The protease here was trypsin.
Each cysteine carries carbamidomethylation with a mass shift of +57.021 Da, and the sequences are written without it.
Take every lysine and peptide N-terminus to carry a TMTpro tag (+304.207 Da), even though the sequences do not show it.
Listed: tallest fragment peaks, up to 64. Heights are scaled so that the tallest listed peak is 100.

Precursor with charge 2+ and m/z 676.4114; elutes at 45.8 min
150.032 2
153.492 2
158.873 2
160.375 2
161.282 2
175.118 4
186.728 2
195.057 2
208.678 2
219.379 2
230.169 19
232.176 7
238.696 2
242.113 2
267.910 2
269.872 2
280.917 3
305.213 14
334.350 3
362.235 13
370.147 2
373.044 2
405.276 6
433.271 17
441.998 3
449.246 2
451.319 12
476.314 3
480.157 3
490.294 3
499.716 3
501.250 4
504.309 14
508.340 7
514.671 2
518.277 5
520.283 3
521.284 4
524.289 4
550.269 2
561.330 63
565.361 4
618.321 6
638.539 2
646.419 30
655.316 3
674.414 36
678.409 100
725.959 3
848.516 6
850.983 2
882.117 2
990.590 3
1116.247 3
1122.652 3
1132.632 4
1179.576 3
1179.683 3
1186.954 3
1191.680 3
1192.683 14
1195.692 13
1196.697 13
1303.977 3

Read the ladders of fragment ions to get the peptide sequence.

For precursor m/z 676.4114 and charge 2+: neutral mass 1350.808 Da.

y ladder from the C-terminus, baseline water + proton = 19.018:
y1 451.319: +432.301 = K(+304.21)
y2 508.340: +57.021 = G
y3 565.361: +57.021 = G
y4 678.409: +113.048 = P(+15.99)
y6 848.516: +170.107 = a gap that fits A + V, or G + L/I (order open)
y8 990.590: +142.074 = perhaps A + A
From the last y ion up to MH+: 361.23 = G with the terminal +304.21

The b-ion series, read from the N-terminus, with a start of 1.007 (one proton):
b1 362.235: +361.228 = G with the terminal +304.21
b2 433.271: +71.036 = A
b3 504.309: +71.038 = A
b4 561.330: +57.021 = G
b5 674.414: +113.084 = L/I

The spectrum is assigned to GAAGIP(ox)GGK, calculated mass 1350.812 Da. These steps cannot tell L from I.

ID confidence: 90%
What each peak is: 451.32 = y1+, 508.34 = y2+, 565.36 = y3+, 678.41 = y4+, 848.52 = y6+, 990.59 = y8+, 362.24 = b1+, 433.27 = b2+, 504.31 = b3+, 561.33 = b4+, 674.41 = b5+, 405.28 = a2+, 476.31 = a3+, 646.42 = a5+, 305.21 = tag ion